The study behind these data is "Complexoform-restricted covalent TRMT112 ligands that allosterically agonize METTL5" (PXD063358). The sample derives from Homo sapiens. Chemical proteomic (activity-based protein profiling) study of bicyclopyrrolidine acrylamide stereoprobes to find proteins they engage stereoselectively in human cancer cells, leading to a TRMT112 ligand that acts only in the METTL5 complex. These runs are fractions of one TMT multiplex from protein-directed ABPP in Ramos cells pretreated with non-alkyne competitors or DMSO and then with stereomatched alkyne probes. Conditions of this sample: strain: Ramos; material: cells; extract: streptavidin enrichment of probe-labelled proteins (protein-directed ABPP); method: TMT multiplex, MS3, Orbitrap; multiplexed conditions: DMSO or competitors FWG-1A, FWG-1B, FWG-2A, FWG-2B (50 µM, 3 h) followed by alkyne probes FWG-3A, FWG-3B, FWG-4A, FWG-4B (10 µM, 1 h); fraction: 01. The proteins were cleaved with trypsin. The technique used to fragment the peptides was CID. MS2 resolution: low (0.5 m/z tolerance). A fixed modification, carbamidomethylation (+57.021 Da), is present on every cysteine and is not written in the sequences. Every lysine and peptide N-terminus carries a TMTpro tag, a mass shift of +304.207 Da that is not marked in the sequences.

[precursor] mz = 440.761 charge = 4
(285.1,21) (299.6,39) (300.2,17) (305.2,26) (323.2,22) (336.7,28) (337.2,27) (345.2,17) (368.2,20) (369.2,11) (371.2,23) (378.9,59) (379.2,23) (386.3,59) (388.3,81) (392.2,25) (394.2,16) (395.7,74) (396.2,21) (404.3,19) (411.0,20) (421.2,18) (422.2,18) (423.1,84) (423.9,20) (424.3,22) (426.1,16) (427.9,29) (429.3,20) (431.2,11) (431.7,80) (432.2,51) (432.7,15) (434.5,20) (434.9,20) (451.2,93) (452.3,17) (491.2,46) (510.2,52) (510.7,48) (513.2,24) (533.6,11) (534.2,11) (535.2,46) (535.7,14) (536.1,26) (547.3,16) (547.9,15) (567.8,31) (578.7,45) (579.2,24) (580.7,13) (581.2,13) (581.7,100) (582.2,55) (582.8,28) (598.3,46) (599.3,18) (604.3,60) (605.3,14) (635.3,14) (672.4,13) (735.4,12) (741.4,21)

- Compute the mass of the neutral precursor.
  1759.015 Da, i.e. (m/z − 1.00728) × 4.

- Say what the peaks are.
  b4++	371.2
y6+++	386.3
b7+++	388.3
b1+	392.2
y1+	451.2
y1+ 13C	452.3
b2+	491.2
y5++	510.2
y6++	578.7
b7++	581.7
y2+	598.3
y2+ 13C	599.3
b3+	604.3
b3+ 13C	605.3
y7++	635.3
y3+	735.4
b4+	741.4

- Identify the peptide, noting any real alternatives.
  SVLHHFHFK 99%